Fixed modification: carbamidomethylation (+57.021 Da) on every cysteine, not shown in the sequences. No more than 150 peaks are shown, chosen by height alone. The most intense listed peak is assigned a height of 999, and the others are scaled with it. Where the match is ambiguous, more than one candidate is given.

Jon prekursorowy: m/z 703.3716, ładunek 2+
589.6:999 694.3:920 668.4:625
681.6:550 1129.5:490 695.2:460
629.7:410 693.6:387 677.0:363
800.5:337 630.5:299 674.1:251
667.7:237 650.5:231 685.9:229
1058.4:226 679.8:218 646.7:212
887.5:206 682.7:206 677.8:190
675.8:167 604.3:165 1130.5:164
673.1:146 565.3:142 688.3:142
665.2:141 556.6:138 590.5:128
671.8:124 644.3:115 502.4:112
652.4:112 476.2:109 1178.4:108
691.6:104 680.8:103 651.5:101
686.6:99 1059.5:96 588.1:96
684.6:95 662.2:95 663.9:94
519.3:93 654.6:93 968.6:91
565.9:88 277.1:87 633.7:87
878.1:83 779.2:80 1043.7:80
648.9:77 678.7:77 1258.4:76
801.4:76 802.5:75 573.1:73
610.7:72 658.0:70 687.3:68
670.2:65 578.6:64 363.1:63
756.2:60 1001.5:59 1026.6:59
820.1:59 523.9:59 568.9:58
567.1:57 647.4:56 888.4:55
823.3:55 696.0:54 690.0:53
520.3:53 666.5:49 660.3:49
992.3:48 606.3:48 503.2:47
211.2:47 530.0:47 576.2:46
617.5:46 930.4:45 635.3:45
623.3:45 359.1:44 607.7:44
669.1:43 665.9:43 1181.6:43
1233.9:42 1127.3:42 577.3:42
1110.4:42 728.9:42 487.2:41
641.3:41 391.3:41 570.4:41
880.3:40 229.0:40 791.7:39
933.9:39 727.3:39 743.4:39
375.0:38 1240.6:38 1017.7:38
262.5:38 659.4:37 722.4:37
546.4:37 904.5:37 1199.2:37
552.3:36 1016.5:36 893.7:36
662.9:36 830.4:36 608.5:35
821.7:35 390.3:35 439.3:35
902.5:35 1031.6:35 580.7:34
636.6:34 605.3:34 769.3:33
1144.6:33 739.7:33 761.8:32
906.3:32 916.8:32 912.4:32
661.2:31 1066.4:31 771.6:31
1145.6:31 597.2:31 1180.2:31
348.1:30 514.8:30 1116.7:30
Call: LYAGNSPVQLTDK
Posterior probability: 0.99
Molecular formula: C62H100N16O21
Calculated mass: 1404.7249 Da
Cleavages seen: 9 of 12
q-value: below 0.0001
Protein match: Transcription termination factor Rho (rho, A0AAC9QTK4)
Location: 581-593
Precursor neutral mass: 1404.729 Da
Residues the ladder does not order: L1-Y2, P7-V8, D12-K13
Peak identities:
m/z 277.1: b2
m/z 348.1: b3
m/z 363.1: y3
m/z 476.2: y4
m/z 519.3: b5
m/z 565.3: y11²⁺
m/z 604.3: y5
m/z 605.3: y5 iso1
m/z 606.3: b6
m/z 694.3: precursor-H2O²⁺
m/z 800.5: y7
m/z 801.4: y7 iso1
m/z 887.5: y8
m/z 888.4: y8 iso1
m/z 930.4: b9
m/z 1001.5: y9
m/z 1026.6: b10-NH3
m/z 1129.5: y11
m/z 1130.5: y11 iso1
m/z 1144.6: b11

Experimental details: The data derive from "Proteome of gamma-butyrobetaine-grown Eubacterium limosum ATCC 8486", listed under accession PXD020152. Organism(s): Eubacterium limosum. Proteome of Eubacterium limosum grown on gamma-butyrobetaine to identify enzymes for its demethylation. Four biological replicate cultures were analyzed; comparison to lactate-grown cells comes from earlier datasets. Conditions of this sample: strain: ATCC 8486; genome: CP019962.1; material: cells; treatment: gamma-butyrobetaine as growth substrate; dose: 50 mM; medium: defined anaerobic low salt medium. Digest: trypsin. The peptides were measured on Orbitrap Fusion. Fragment masses are of low resolution, good to about 0.5 m/z.